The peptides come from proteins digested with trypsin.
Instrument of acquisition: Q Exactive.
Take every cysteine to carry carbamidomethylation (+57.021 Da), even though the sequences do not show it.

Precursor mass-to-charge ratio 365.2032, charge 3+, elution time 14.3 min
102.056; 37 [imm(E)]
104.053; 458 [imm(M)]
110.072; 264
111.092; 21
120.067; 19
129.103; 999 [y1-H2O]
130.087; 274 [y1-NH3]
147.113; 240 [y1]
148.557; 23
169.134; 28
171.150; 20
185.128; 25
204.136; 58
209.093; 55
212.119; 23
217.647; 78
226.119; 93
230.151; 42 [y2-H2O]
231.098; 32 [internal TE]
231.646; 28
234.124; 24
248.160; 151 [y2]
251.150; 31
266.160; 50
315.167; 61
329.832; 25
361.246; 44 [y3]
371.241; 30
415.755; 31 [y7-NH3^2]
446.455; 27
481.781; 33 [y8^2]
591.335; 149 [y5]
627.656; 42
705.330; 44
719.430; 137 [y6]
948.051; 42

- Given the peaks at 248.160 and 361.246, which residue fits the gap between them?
  They sit 113.086 apart, and that matches leucine or isoleucine (L/I) (residue mass 113.084).

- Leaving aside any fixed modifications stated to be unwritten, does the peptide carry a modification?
  No, nothing to report.

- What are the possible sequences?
  MDKKTELTK
Reliability: near certain, 99%

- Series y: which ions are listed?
  y1, y2, y3, y5, y6 and y8.

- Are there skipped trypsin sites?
  Cleavage was missed after K3 and K4, for a total of 2.